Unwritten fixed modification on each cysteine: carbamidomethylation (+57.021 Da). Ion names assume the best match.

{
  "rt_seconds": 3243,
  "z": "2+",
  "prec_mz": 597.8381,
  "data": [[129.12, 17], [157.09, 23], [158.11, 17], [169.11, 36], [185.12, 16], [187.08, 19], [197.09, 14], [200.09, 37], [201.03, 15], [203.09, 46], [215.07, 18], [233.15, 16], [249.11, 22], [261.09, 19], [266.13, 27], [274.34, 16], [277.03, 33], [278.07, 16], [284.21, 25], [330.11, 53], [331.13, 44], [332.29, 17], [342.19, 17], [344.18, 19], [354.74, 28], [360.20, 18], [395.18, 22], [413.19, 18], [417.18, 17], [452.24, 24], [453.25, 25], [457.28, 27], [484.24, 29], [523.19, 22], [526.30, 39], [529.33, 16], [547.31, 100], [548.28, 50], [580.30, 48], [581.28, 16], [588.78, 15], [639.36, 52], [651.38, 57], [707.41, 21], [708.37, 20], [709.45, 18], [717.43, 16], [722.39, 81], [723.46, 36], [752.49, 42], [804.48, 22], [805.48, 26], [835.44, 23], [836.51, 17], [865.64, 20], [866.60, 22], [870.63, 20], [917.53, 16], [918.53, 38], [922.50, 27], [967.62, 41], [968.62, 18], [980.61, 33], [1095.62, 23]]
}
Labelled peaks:
284.21 → y_2 +EK[Label:13C(6)15N(2)]
413.19 → y_3 +E
526.30 → y_4 +I
639.36 → y_5 +I
752.49 → y_6 +L
865.64 → y_7 +L
980.61 → y_8 +D
1095.62 → y_9 +D
215.07 → b_2 +VD
330.11 → b_3 +D
266.13 → y_2-H2O
395.18 → y_3-H2O
197.09 → b_2-H2O
651.38 → b_6-H2O
187.08 → a_2
588.78 → parent-H2O++
Interpretation: VDDLLIIEEK[Label:13C(6)15N(2)]
Assignment confidence: 0.99
Modified residues: a heavy SILAC label on K10
Chemical formula: C47[13C]6H91N9[15N]2O19
Theoretical neutral mass: 1193.6635 Da
Backbone bonds with an ion: 8 of 9
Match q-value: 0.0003
Taxon: Homo sapiens
Order not fixed by the main ion series: E9-K10

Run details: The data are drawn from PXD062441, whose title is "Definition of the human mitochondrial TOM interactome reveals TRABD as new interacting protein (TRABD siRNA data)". Sample species: Homo sapiens. Experimental condition: strain: HEK293 Flp-In T-REx; material: whole cell lysate; medium: SILAC DMEM high glucose with 10% dialyzed FBS; time: 72 h after siRNA transfection; silac mix: TRABD siRNA versus non-targeting siRNA. Digest: trypsin. Fragmentation was carried out by HCD, with Orbitrap Ascend as the instrument. Low-resolution MS/MS; allow 0.5 m/z on fragment masses.